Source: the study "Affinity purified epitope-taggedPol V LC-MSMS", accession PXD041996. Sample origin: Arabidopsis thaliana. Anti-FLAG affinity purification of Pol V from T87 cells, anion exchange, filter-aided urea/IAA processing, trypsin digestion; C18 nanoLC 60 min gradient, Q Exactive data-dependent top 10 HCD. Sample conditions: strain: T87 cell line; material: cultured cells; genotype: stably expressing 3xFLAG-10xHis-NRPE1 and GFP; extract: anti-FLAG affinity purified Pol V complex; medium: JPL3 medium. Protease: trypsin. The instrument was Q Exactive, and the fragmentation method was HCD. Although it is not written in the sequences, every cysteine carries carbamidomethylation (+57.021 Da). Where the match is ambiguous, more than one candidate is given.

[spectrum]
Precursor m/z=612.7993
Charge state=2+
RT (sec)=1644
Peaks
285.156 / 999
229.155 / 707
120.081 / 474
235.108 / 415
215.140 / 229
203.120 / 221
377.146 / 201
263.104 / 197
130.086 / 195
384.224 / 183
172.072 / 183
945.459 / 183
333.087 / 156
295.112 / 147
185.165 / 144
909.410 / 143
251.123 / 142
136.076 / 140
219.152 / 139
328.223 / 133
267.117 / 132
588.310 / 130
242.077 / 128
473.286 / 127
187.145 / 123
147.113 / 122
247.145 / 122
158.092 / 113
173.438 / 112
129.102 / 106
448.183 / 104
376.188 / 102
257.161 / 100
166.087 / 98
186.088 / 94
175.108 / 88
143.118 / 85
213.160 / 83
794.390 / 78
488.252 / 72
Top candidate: TTIDAENFWK - 0.90
Formula: C56H81N13O18; Monoisotopic mass: 1223.5823 Da; Precursor error: +1.5 ppm; Explained intensity: 16%; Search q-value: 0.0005
Explained peaks:
mz,ion
120.081,immonium F
129.102,y1-H2O
130.086,y1-NH3
147.113,y1
175.108,a2
794.390,y6
909.410,y7